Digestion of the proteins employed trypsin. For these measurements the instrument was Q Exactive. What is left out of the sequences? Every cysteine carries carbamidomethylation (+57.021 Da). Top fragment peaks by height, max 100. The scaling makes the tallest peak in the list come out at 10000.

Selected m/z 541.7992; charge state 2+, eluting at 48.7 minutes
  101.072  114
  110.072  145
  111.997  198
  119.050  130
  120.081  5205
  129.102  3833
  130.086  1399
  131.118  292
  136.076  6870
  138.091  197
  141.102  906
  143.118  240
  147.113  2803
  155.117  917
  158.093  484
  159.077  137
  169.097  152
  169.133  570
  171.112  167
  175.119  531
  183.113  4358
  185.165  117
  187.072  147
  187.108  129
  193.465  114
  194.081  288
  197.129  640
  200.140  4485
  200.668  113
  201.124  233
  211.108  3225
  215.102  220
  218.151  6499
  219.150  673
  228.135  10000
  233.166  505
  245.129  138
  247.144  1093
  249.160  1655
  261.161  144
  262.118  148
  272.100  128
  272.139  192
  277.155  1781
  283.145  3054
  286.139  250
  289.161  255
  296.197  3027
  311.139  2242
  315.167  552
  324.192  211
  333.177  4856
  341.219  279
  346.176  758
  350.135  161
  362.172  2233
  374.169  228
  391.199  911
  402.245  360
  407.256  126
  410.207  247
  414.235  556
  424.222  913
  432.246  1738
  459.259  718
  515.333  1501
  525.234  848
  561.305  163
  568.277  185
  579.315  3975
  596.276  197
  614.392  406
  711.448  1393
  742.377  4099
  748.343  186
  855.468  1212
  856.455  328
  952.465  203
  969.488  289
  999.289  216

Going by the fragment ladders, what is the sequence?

With a charge of 2+, the precursor at m/z 541.7992 amounts to 1081.584 Da as a neutral molecule.

The y-ion series, read from the C-terminus, with a start of 19.018 (water plus a proton):
y1 147.113: +128.095 = K
y2 218.151: +71.038 = A
y3 333.177: +115.026 = D
y4 432.246: +99.069 = V
y5 579.315: +147.069 = F
y6 742.377: +163.062 = Y
y7 855.468: +113.091 = L/I
Gap from the last y ion to MH+: 227.12 = a gap that may be A + R, or L/I + N, or Q + V (this step gives no order)

The b ions, taken from the N-terminus, build up from a proton (1.007):
b2 228.135: +227.128 = a gap that may be A + R, or L/I + N, or Q + V (this step gives no order)
b3 341.219: +113.084 = L/I

Reading, N- to C-terminus: <gap 227.128>LYFVDAK (unresolved stretches are given as masses). L = Leu or Ile.

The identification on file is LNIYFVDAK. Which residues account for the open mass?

LN accounts for the 227.128 gap (calc. 227.127).
Its calculated mass is 1081.581 Da, and the precursor gives 1081.584.

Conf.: high
Peak identities:
228.14  b2
136.08  imm Y
218.15  y2
120.08  imm F
333.18  y3
200.14  a2
742.38  y6
579.32  y5
129.10  y1-H2O
211.11  b2-NH3
283.15  internal-YF-CO
147.11  y1
311.14  internal-YF
362.17  internal-FVD
277.16  internal-IY
432.25  y4
249.16  internal-IY-CO
130.09  y1-NH3
855.47  y7
247.14  internal-FV
424.22  internal-IYF
391.20  internal-NIY
525.23  internal-YFVD
219.15  internal-FV-CO
414.24  y4-H2O
315.17  y3-H2O
341.22  b3
286.14  internal-VDA
410.21  internal-YFV
201.12  y2-NH3
215.10  internal-VD
324.19  b3-NH3
561.31  y5-H2O
187.07  internal-DA
159.08  internal-DA-CO
187.11  internal-VD-CO